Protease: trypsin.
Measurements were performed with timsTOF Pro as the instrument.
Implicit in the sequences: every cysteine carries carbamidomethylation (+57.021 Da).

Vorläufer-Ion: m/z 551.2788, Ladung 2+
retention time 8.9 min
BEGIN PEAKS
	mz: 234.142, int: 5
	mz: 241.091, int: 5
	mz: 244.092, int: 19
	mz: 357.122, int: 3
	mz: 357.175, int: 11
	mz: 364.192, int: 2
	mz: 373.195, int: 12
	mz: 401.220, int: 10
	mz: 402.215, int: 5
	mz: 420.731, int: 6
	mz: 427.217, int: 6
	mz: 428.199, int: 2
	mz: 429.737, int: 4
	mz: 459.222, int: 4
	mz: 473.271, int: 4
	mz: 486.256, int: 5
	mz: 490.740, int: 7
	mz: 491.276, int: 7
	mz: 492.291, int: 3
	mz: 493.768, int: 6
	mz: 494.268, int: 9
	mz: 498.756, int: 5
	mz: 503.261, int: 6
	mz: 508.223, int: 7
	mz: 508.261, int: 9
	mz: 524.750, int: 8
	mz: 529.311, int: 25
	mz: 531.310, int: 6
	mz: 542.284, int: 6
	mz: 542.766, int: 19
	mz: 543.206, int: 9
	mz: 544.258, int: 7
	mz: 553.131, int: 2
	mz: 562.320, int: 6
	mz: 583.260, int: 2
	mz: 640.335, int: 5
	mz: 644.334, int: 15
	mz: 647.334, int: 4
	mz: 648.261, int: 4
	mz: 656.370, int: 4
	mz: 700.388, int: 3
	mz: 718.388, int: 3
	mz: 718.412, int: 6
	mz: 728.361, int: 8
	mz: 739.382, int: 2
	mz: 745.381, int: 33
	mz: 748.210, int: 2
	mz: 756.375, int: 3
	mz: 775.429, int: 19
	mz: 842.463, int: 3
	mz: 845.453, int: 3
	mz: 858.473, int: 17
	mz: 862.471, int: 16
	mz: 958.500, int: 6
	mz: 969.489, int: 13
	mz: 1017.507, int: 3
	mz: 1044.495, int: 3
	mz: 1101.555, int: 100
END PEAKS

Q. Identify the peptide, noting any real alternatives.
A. DQLTDKPER (confidence 0.99)

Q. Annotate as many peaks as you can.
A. b2 = 244.092; b3 = 357.175; y6-H2O++ = 364.192; y6++ = 373.195; y3 = 401.220; y7-H2O++ = 420.731; y7++ = 429.737; y8++ = 493.768; y4 = 529.311; prec-H2O++ = 542.284; prec-NH3++ = 542.766; y5 = 644.334; y6-NH3 = 728.361; y6 = 745.381; y7 = 858.473; y8-NH3 = 969.489; prec = 1101.555

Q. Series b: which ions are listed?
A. b2 and b3.

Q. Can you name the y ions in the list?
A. y3, y4, y5, y6, y7 and y8.